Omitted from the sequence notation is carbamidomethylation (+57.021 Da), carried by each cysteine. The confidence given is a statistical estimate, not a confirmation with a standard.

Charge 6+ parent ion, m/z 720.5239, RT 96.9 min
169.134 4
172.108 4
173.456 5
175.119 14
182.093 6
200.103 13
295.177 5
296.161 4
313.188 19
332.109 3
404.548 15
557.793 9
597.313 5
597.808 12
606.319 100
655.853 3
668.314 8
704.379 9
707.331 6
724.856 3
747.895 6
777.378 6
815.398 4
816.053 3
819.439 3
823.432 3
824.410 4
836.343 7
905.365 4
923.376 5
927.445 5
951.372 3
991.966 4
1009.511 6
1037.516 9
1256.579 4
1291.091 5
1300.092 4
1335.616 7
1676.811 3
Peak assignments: y1 +R (175.12), y9^2+ (557.79), y10^2+ +P (606.32), y10^3+ (404.55), y11^2+ +V (655.85), y12^2+ +P (704.38), y13^2+ +S (747.90), y16^2+ +DED (927.45), y17^2+ +E (991.97), y18^3+ +H (707.33), y20^3+ +PL (777.38), b2 +QA (200.10), b3 +I (313.19), b15^2+ (824.41), y10-H2O^2+ (597.31), y10-NH3^2+ (597.81), b2-H2O (182.09), b3-H2O (295.18), b3-NH3 (296.16), b15-H2O^2+ (815.40), a2 (172.11), EDS internal (332.11)
Top candidate: QAIPTIQEIHQSDADLLDPLHEDEDSPVPGLTHRYPDR (high, 90%)
Theoretical neutral mass: 4317.0938 Da; Mass error: +1.4 ppm; Bonds covered: 13 of 37; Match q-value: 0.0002; From protein: L-lysine 2,3-aminomutase (kamA, Q8RHX4); Stretches of unproven order: Q1-A2, P4-D15, L16-D18, P19-L20, D23-D25, G30-D37

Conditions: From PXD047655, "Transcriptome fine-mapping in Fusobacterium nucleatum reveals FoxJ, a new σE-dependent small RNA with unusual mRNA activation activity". Biological source: Fusobacterium nucleatum subsp. nucleatum ATCC 23726. Sample conditions: strain: ATCC 23726; material: cells; genome: NZ_CP028109.1. Digestion was done with trypsin. Instrument: Orbitrap Fusion; fragmentation: HCD.